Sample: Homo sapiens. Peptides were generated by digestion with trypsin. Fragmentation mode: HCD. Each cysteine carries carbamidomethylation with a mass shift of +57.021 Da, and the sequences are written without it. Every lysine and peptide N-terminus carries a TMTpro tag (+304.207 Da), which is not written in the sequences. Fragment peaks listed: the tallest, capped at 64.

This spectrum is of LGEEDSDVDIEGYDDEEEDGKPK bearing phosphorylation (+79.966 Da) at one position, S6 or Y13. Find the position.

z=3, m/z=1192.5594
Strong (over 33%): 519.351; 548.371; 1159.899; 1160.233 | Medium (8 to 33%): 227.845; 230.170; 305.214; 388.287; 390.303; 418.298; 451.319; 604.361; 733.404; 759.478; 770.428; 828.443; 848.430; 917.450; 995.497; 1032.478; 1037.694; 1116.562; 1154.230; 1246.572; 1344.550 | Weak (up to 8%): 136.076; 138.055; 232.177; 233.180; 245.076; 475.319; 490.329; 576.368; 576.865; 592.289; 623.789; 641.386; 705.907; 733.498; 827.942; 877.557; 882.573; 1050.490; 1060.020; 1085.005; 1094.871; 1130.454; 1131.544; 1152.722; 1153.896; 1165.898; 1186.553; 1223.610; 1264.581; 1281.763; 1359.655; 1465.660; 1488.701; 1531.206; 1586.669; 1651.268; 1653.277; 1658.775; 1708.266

Agreement with y12 2+ at 995.497, y14 2+ at 1116.562 and b9 at 1344.550 is found for S6 but not for Y13. S6 is the site: LGEEDS[Phospho]DVDIEGYDDEEEDGKPK.

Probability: 99%
Labelled peaks: y1 +K 451.32, y2 +P 548.37, y4 +GK 1037.69, y4 2+ 519.35, y5 +D 1152.72, y5 2+ 576.87, y6 +E 1281.76, y6 2+ 641.39, y7 2+ +E 705.91, y8 2+ +E 770.43, y9 2+ +D 827.94, y12 2+ +GYD 995.50, y13 2+ +E 1060.02, y14 2+ +I 1116.56, y16 2+ +VD 1223.61, b1 +L 418.30, b2 +G 475.32, b3 +E 604.36, b4 +E 733.40, b5 +D 848.43, b7 +S[Phospho]D 1130.45, b9 +VD 1344.55, b11 +IE 1586.67, b6-H3PO4 917.45, b7-H3PO4 1032.48, b8-H3PO4 1131.54, b9-H3PO4 1246.57, b10-H3PO4 1359.66, b11-H3PO4 1488.70, b21-H3PO4 2+ 1465.66, a1 390.30, a3 576.37, precursor-H3PO4 3+ 1159.90, precursor-H2O 3+ 1186.55, int. ED 245.08, int. GK 490.33, immonium Y 136.08, whole tag 305.21, y9 2+ M+1 828.44, precursor-H3PO4 3+ M+1 1160.23